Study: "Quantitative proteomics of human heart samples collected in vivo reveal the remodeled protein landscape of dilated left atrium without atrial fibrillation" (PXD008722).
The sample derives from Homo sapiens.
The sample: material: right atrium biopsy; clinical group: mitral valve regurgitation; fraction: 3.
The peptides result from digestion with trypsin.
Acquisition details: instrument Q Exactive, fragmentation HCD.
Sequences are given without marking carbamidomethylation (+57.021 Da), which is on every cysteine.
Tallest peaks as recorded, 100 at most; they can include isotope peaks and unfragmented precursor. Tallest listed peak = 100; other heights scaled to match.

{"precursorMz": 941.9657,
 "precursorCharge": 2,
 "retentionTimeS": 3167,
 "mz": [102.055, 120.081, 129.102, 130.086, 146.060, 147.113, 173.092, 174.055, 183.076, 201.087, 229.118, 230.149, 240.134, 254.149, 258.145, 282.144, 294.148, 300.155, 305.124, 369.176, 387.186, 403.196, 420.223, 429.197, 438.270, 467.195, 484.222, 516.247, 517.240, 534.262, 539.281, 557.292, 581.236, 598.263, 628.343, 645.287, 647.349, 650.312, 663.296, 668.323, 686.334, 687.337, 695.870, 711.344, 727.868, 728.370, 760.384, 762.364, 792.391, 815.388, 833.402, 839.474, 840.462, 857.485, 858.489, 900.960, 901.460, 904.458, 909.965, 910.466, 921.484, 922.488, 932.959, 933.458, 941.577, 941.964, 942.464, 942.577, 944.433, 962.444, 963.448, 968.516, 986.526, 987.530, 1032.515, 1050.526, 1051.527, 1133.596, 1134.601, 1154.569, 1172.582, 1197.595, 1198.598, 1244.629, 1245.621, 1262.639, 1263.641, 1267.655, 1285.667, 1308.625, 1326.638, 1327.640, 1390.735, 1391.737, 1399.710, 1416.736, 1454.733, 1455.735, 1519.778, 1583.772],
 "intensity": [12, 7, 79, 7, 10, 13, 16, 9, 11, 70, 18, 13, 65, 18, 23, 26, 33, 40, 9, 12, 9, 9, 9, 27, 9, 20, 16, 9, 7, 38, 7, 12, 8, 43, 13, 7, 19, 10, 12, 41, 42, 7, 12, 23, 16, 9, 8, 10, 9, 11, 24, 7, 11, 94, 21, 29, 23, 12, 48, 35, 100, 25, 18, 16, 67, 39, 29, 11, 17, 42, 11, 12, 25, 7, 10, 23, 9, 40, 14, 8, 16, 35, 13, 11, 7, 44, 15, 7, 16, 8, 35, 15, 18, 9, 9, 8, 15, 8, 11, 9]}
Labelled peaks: 147.113 (y1) | 294.148 (y2) | 484.222 (y3) | 598.263 (y4) | 711.344 (y5) | 921.484 (y7) | 1050.526 (y8) | 1197.595 (y9) | 1326.638 (y10) | 1454.733 (y11) | 727.868 (y11^2+) | 1583.772 (y12) | 792.391 (y12^2+) | 201.087 (b2) | 300.155 (b3) | 429.197 (b4) | 557.292 (b5) | 686.334 (b6) | 833.402 (b7) | 962.444 (b8) | 1172.582 (b10) | 1285.667 (b11) | 1399.710 (b12) | 129.102 (y1-H2O) | 130.086 (y1-NH3) | 230.149 (y2-CH4SO) | 420.223 (y3-CH4SO) | 467.195 (y3-NH3) | 534.262 (y4-CH4SO) | 581.236 (y4-NH3) | 647.349 (y5-CH4SO) | 857.485 (y7-CH4SO) | 904.458 (y7-NH3) | 986.526 (y8-CH4SO) | 1032.515 (y8-H2O) | 1133.596 (y9-CH4SO) | 1262.639 (y10-CH4SO) | 1308.625 (y10-H2O) | 1390.735 (y11-CH4SO) | 695.870 (y11-CH4SO^2+) | 1519.778 (y12-CH4SO) | 183.076 (b2-H2O) | 282.144 (b3-H2O) | 539.281 (b5-H2O) | 668.323 (b6-H2O) | 815.388 (b7-H2O) | 944.433 (b8-H2O) | 1154.569 (b10-H2O) | 1267.655 (b11-H2O) | 102.055 (a1) | 173.092 (a2) | 909.965 (p-CH4SO^2+) | 932.959 (p-H2O^2+) | 941.964 (p^2+) | 229.118 (int(VE)) | 240.134 (int(EK-H2O)) | 258.145 (int(EK)) | 305.124 (int(NW[Trp->Kynurenin])) | 369.176 (int(EKE-H2O)) | 387.186 (int(EKE)) | 438.270 (int(PLLN)) | 628.343 (int(PLLNW[Trp->Kynurenin])) | 120.081 (Imm-F) | 687.337 (b6 iso1) | 728.370 (y11^2+ iso1) | 858.489 (y7-CH4SO iso1) | 910.466 (p-CH4SO^2+ iso1) | 922.488 (y7 iso1) | 933.458 (p-H2O^2+ iso1) | 942.464 (p^2+ iso1) | 963.448 (b8 iso1) | 987.530 (y8-CH4SO iso1) | 1051.527 (y8 iso1) | 1134.601 (y9-CH4SO iso1) | 1198.598 (y9 iso1) | 1263.641 (y10-CH4SO iso1) | 1327.640 (y10 iso1) | 1391.737 (y11-CH4SO iso1) | 1455.735 (y11 iso1)
Peptide call: EAVEKEFEPLLNW[Trp->Kynurenin]M[Oxidation]K [highly likely]
Mods: oxidation to kynurenine on W13 and oxidation on M14; Formula: C85H131N19O27S; Calculated monoisotopic mass: 1881.9183 Da; Error: -0.7 ppm; Backbone bonds with an ion: 12 of 14; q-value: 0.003; Neutral mass: 1881.917 Da